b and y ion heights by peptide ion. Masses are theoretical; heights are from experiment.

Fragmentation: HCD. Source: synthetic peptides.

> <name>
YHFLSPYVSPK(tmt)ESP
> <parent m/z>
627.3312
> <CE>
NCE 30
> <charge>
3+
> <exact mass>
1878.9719
#m/z  intensity  label
116.07  66  y1
203.10  19  y2
301.13  37  b2
373.19  19  b6++
393.73  30  y5++
437.25  15  y6++
448.20  45  b3
454.72  16  b7++
561.28  22  b4
648.31  47  b5
689.40  17  y4
774.92  15  b11++
786.46  72  y5
873.49  54  y6
882.96  21  b13++
908.43  100  b7
1007.50  23  b8
1094.53  19  b9

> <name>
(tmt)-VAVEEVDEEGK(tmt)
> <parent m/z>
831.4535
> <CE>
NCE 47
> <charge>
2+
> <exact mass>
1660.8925
#m/z  intensity  label
329.24  100  b1
376.28  16  y1
400.28  100  b2
433.30  28  y2
499.34  32  b3
562.34  9  y3
628.39  27  b4
691.38  10  y4
757.43  17  b5
806.41  4  y5
856.50  3  b6
905.48  2  y6
971.52  5  b7
1163.56  2  y8

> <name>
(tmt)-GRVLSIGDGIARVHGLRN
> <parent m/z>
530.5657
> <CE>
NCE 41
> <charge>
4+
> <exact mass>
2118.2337
#m/z  intensity  label
133.06  19  y1
222.15  39  b2++
271.68  4  b3++
287.19  10  b1
289.16  4  y2
298.67  11  y5++
328.23  3  b4++
371.74  15  b5++
428.28  6  b6++
443.29  4  b2
456.80  10  b7++
459.27  25  y4
475.62  25  b12+++
508.65  3  b13+++
514.31  100  b8++
518.31  3  y9++
542.82  75  b9++
546.82  26  y10++
554.33  8  b14+++
573.34  13  b15+++
596.33  21  y5
599.36  21  b10++
604.34  4  y11++
611.03  8  b16+++
632.85  10  y12++
634.88  10  b11++
689.39  3  y13++
695.39  12  y6
742.48  3  b5
1027.61  3  b8

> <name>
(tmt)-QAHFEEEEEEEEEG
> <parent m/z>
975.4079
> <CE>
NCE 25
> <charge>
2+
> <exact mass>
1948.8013
#m/z  intensity  label
205.08  3  y2
334.12  4  y3
358.23  3  b1
429.27  5  b2
463.17  3  y4
550.76  11  b7++
566.32  13  b3
592.21  3  y5
615.29  26  b8++
679.81  48  b9++
713.39  9  b4
744.33  77  b10++
808.85  100  b11++
842.44  11  b5
873.37  99  b12++
937.89  66  b13++
971.48  11  b6
1100.52  12  b7
1229.56  13  b8
1358.61  12  b9
1487.65  9  b10
1616.69  4  b11

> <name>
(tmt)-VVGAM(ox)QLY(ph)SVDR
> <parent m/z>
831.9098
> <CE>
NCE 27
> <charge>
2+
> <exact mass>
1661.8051
#m/z  intensity  label
175.12  100  y1
290.15  15  y2
329.24  92  b1
428.31  57  b2
476.25  8  y4
485.33  10  b3
556.37  16  b4
667.79  7  y11++
703.40  8  b5
719.28  9  y5
944.54  10  b7
1178.49  6  y9
1187.57  6  b8
1235.51  26  y10
1334.58  32  y11
1488.70  28  b11

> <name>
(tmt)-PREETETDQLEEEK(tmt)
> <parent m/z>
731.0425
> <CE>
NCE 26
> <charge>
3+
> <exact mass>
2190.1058
#m/z  intensity  label
306.69  2  b3++
371.21  4  b4++
376.28  20  y1
382.21  2  y4++
421.73  1  b5++
438.75  3  y5++
486.25  9  b6++
502.78  2  y6++
505.32  24  y2
536.78  5  b7++
594.29  100  b8++
634.36  43  y3
658.32  76  b9++
714.86  62  b10++
763.40  60  y4
779.38  57  b11++
843.90  28  b12++
876.49  19  y5
908.43  14  b13++
971.50  5  b6
1004.55  20  y6
1072.55  2  b7
1119.57  2  y7
1187.57  8  b8
1220.62  2  y8
1315.63  7  b9
1428.72  3  b10

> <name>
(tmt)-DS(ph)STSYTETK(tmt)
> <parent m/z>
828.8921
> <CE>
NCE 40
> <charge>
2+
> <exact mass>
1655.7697
#m/z  intensity  label
345.20  100  b1
376.28  63  y1
477.32  62  y2
512.20  8  b2
606.37  28  y3
707.41  34  y4
870.48  18  y5
957.51  17  y6
1058.56  11  y7
1145.59  16  y8

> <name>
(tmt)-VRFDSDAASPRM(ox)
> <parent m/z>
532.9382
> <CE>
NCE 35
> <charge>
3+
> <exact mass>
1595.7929
#m/z  intensity  label
166.05  6  y1
243.17  9  b2++
329.24  4  b1
374.22  100  b4++
417.74  5  b5++
419.21  5  y3
475.25  83  b6++
506.24  8  y4
510.77  11  b7++
546.29  22  b8++
577.28  7  y5
589.80  37  b9++
638.33  3  b10++
648.31  14  y6
850.37  6  y8
1178.60  3  b9

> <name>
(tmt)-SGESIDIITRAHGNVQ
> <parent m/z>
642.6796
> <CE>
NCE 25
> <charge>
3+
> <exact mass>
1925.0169
#m/z  intensity  label
147.08  57  y1
246.14  29  y2
417.21  14  y4
554.27  14  y5
554.81  43  y10++
651.37  29  b10++
686.89  43  b11++
755.41  100  b12++
818.41  71  b6
840.95  57  b14++
882.45  29  y8
890.48  57  b15++

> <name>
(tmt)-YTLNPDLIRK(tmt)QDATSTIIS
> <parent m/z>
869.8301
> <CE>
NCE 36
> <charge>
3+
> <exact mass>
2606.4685
#m/z  intensity  label
219.13  52  y2
393.23  67  b1
494.28  48  b2
607.37  59  b3
658.38  33  b9++
721.41  100  b4
818.46  4  b5
837.01  4  b10++
838.00  44  y13++
901.04  7  b11++
933.49  96  b6
944.04  7  y15++
958.55  37  b12++
994.07  7  b13++
1001.06  7  y16++
1044.60  11  b14++
1046.57  19  b7
1057.60  4  y17++
1088.11  19  b15++
1108.13  22  y18++
1138.64  30  b16++
1159.66  7  b8
1195.18  11  b17++

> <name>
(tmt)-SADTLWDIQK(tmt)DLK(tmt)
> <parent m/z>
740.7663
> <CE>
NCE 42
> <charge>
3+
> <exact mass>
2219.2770
#m/z  intensity  label
317.20  29  b1
376.28  80  y1
388.24  16  b2
481.33  6  y4++
489.36  75  y2
503.27  100  b3
545.36  8  y5++
601.90  54  y6++
604.39  13  y3
717.40  41  b5
752.45  12  y8++
808.96  5  b10++
859.52  11  y10++
866.47  16  b11++
903.48  10  b6
952.55  4  y12++
961.64  10  y4
1018.50  50  b7
1089.70  5  y5
1131.59  10  b8
1259.65  5  b9
1317.81  7  y7

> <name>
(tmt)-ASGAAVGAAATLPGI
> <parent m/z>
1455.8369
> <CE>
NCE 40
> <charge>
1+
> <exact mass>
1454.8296
#m/z  intensity  label
286.18  9  y3
301.21  23  b1
388.24  17  b2
445.26  33  b3
516.30  90  b4
587.34  100  b5
686.40  39  b6
743.42  52  b7
814.46  41  b8
885.50  28  b9
956.54  14  b10
1057.58  2  b11